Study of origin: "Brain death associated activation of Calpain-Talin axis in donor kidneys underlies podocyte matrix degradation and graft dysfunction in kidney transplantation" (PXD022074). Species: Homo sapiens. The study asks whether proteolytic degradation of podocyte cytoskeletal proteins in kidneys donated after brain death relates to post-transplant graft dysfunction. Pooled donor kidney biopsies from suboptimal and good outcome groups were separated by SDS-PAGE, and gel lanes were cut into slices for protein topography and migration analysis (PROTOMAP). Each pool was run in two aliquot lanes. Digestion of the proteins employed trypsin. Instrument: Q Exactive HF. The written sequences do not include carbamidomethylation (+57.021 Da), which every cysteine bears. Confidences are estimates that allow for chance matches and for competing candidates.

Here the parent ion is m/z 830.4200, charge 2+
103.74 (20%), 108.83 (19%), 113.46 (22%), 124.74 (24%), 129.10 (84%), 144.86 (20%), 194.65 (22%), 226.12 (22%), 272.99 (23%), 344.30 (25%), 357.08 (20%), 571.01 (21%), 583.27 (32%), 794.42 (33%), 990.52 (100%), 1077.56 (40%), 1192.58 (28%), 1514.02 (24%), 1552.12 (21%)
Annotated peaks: y7 (794.42), y9 +PV (990.52), y10 +S (1077.56), y11 +D (1192.58), b5 (583.27)
First choice: (-17.03)-QLDKDSPVSAFTVNR
Confidence in the match: probable, 90%
PTMs: cyclisation to pyroglutamate on the N-terminus | Formula: C72H114N20O25 | Monoisotopic mass: 1658.8264 Da | Protein's organism: Homo sapiens